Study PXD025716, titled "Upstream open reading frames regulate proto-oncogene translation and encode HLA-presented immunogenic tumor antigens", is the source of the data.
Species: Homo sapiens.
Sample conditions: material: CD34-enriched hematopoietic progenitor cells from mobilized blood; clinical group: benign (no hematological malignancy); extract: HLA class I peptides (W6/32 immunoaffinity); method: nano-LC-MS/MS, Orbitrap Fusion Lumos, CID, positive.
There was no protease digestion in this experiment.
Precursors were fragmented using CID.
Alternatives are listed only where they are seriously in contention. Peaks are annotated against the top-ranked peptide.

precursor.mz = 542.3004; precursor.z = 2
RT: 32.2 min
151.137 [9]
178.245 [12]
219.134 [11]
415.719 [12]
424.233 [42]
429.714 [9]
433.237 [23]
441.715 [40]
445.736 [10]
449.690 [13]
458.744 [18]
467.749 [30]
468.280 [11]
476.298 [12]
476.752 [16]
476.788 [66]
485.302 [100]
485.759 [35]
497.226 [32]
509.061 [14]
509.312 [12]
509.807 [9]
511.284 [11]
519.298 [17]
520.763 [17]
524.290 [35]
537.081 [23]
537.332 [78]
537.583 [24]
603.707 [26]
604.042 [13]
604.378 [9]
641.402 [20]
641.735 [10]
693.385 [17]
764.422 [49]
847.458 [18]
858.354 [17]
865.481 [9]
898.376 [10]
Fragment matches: 219.13 [y2+ +SL], 693.39 [b5+], 764.42 [b6+ +A], 433.24 [b7++ +T], 476.75 [b8++ +S], 847.46 [b7-H2O+], 424.23 [b7-H2O++], 467.75 [b8-H2O++]
ID: FRKNFATSL
Estimated probability: 99%
Chemical formula: C50H78N14O13; Species: Homo sapiens; Precursor neutral mass: 1082.586 Da; Residues the ladder does not order: F1-F5